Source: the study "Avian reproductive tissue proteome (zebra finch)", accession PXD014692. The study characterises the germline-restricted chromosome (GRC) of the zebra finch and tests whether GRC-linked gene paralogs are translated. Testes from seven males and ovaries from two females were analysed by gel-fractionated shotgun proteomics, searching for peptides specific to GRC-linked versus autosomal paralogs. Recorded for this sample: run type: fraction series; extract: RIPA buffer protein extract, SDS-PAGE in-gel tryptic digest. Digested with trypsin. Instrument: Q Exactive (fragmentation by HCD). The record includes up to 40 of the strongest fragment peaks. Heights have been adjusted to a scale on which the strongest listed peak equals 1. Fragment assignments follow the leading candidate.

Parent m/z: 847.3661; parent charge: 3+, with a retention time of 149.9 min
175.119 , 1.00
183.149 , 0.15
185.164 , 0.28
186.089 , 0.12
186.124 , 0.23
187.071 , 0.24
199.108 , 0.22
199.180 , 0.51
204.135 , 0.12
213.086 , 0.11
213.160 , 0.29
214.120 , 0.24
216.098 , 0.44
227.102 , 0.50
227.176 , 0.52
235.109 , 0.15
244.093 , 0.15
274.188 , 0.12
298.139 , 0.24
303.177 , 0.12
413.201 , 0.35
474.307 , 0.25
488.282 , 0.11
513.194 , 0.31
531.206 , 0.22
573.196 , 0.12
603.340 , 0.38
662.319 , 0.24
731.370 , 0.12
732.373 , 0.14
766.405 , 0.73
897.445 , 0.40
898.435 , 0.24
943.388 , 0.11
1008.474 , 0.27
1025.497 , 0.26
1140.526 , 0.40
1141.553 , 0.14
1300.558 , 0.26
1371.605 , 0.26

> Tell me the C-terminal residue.
It is arginine (R).

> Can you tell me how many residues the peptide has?
Peptide length = 22 residues.

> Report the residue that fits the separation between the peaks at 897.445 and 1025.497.
The interval measures 128.052 and matches glutamine (Q), residue mass 128.059.

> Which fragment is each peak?
175.119	y1 +R
274.188	y2 +V
474.307	y4 +SL
603.340	y5 +E
766.405	y6 +Y
897.445	y7 +M
1025.497	y8 +Q
1140.526	y9 +D
1300.558	y10 +C[Carbamidomethyl]
1371.605	y11 +A
187.071	b2 +EG
531.206	b5 +ENT
943.388	b9
1008.474	y8-NH3
513.194	b5-H2O
185.164	internal-LV-CO
199.108	internal-TP
213.086	internal-DP
213.160	internal-LV
216.098	internal-NT
227.102	internal-PE
244.093	internal-EN
298.139	internal-PEA
413.201	internal-PISD
573.196	internal-PEAC[Carbamidomethyl]D

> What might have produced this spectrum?
EGENTPISDPEAC[Carbamidomethyl]DQMYESLVR [99%]

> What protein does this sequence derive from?
Mitochondrial nucleoid factor 1 (LOC100230361, H0YU82), residues 41 to 62.

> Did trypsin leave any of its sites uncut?
No missed cleavages.

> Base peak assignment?
The ion y1 gives the peak at m/z 175.119; it corresponds to the last residue (R), charge 1+.

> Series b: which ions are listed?
b2, b5 and b9.